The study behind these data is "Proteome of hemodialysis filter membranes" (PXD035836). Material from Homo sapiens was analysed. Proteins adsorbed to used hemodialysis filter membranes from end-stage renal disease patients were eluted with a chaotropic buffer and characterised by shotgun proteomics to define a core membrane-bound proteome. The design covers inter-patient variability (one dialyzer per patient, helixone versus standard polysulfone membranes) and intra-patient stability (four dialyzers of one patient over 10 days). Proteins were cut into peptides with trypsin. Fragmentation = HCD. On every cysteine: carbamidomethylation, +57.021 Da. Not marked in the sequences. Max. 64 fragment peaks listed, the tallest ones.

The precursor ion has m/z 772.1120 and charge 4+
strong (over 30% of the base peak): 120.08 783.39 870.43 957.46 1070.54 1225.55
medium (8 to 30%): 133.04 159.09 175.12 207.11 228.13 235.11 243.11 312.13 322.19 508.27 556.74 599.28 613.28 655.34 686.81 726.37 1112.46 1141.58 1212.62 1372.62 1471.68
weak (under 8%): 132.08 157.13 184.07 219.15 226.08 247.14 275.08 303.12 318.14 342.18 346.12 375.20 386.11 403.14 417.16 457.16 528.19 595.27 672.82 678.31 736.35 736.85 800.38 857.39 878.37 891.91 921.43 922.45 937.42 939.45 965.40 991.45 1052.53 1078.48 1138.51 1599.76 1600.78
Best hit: FSTFDRDQDLFVQNCAALSSGAFWFR, almost certain
PTMs: only the fixed ones; Molecular formula: C140H197N37O41S; Mass error: +0.0 ppm; Intensity explained: 87%; Bond coverage: 18 of 25; From protein: Microfibril-associated glycoprotein 4 (MFAP4, P55083)
Ions assigned:
- 120.08: immonium F
- 133.04: immonium C(cam)
- 159.09: immonium W
- 175.12: y1
- 207.11: a2
- 219.15: internal FV-CO
- 228.13: internal VQ
- 235.11: b2
- 243.11: internal QN
- 247.14: internal FV
- 275.08: internal NC
- 318.14: b3-H2O
- 322.19: y2
- 342.18: internal VQN
- 346.12: internal NCA
- 375.20: internal FVQ
- 403.14: internal QNC
- 417.16: internal NCAA
- 508.27: y3
- 556.74: b9++
- 613.28: b10++
- 655.34: y4
- 678.31: b11-NH3++
- 686.81: b11++
- 726.37: y5
- 736.35: b12++
- 736.85: b12++ 13C
- 783.39: y6
- 800.38: b13++
- 857.39: b14++
- 870.43: y7
- 922.45: y16-NH3++
- 937.42: b15++
- 939.45: y8-H2O
- 957.46: y8
- 1052.53: y9-H2O
- 1070.54: y9
- 1112.46: b9
- 1141.58: y10
- 1212.62: y11
- 1225.55: b10
- 1372.62: b11
- 1471.68: b12
- 1599.76: b13